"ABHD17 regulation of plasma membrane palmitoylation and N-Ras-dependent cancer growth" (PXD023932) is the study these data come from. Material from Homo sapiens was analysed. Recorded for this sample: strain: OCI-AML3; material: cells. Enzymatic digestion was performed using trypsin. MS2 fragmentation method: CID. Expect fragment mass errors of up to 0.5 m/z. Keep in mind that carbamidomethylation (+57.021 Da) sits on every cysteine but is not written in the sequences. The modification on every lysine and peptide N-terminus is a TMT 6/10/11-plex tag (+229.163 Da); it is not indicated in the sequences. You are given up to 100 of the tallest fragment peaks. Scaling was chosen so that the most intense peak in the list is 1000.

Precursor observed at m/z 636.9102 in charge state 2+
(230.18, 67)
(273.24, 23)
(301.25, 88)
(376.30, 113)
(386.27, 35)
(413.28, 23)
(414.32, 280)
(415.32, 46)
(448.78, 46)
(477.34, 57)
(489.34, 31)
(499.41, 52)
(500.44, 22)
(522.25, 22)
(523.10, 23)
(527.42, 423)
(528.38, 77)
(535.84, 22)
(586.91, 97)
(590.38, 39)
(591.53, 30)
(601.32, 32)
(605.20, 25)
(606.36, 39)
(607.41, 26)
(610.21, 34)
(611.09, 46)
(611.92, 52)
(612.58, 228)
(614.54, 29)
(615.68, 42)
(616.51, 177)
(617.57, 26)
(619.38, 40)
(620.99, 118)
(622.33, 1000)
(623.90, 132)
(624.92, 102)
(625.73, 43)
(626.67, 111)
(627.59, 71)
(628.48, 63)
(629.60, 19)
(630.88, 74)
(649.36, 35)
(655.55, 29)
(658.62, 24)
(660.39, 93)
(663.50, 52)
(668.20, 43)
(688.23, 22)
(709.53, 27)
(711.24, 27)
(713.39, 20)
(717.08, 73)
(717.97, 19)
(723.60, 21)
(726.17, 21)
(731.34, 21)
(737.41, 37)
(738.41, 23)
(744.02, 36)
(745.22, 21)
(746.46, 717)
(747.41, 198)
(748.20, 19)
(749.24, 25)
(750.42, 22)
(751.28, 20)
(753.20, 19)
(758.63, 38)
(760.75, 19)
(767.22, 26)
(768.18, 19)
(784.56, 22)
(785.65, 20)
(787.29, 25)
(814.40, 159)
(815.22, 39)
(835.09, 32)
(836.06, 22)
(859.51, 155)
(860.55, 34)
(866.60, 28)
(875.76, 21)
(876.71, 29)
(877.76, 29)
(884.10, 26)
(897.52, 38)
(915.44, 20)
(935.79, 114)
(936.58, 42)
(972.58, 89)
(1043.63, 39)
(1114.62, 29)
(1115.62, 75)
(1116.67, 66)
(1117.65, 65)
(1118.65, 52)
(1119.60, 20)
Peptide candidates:
#1 AILPCIK	80%
Identified fragments: 376.30 y(1), 489.34 y(2), 649.36 y(3), 746.46 y(4), 859.51 y(5), 972.58 y(6), 301.25 b(1), 414.32 b(2), 527.42 b(3), 784.56 b(5), 897.52 b(6), 606.36 b(4)-18, 273.24 a(1), 386.27 a(2), 499.41 a(3), 415.32 b(2) iso1, 528.38 b(3) iso1, 747.41 y(4) iso1, 860.55 y(5) iso1